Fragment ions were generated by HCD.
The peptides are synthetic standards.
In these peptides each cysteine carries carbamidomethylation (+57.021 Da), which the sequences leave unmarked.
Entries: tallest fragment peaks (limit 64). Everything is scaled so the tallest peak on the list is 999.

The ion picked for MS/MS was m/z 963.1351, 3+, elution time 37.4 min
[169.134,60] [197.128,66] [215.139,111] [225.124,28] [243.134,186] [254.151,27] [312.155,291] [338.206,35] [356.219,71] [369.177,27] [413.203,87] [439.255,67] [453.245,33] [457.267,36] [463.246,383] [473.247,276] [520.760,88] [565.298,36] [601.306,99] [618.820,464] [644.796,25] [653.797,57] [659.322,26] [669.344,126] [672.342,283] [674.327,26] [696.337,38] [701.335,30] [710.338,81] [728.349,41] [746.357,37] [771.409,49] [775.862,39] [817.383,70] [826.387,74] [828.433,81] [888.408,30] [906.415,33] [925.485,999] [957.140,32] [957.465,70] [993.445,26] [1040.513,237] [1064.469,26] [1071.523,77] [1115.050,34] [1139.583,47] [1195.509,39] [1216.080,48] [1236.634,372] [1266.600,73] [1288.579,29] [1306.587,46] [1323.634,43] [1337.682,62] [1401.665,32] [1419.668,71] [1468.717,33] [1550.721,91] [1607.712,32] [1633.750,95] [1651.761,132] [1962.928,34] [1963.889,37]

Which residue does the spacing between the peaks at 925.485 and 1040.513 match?
Here the gap is 115.028, a match for aspartate (D) with its residue mass of 115.027.

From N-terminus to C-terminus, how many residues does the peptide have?
27 amino acid residues.

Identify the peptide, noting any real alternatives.
* ELLTSDSPPHNDIMTPVDPGVAQPNSR | 0.99

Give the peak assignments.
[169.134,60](PV-CO internal) [197.128,66](PV internal) [215.139,111](a2) [225.124,28](b2-H2O) [243.134,186](b2) [254.151,27](PGV internal) [312.155,291](PVD internal) [338.206,35](b3-H2O) [356.219,71](b3) [369.177,27](VDPG internal) [413.203,87](TPVD internal) [439.255,67](b4-H2O) [453.245,33](PGVAQ internal) [457.267,36](b4) [463.246,383](y9++) [473.247,276](y4) [520.760,88](y10++) [565.298,36](PVDPGV internal) [601.306,99](y5) [618.820,464](y12++) [644.796,25](b12-H2O++) [653.797,57](b12++) [659.322,26](b6) [669.344,126](y13++) [672.342,283](y6) [674.327,26](PPHNDI internal) [696.337,38](?) [701.335,30](b13-H2O++) [710.338,81](b13++) [728.349,41](b7-H2O) [746.357,37](b7) [771.409,49](y7) [775.862,39](b14++) [817.383,70](b15-H2O++) [826.387,74](b15++) [828.433,81](y8) [888.408,30](?) [906.415,33](?) [925.485,999](y9) [957.140,32](parent-H2O+++) [957.465,70](parent-NH3+++) [993.445,26](?) [1040.513,237](y10) [1064.469,26](?) [1071.523,77](y20++) [1115.050,34](y21++) [1139.583,47](y11) [1195.509,39](?) [1216.080,48](y23++) [1236.634,372](y12) [1266.600,73](y24++) [1288.579,29](b12-H2O) [1306.587,46](b12) [1323.634,43](?) [1337.682,62](y13) [1401.665,32](b13-H2O) [1419.668,71](b13) [1468.717,33](y14) [1550.721,91](b14) [1607.712,32](?) [1633.750,95](b15-H2O) [1651.761,132](b15) [1962.928,34](b18) [1963.889,37](?)

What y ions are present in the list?
y4, y5, y6, y7, y8, y9, y10, y11, y12, y13, y14, y20, y21, y23 and y24.

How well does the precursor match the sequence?
m/z (calc) = 963.1345; error = +0.6 ppm.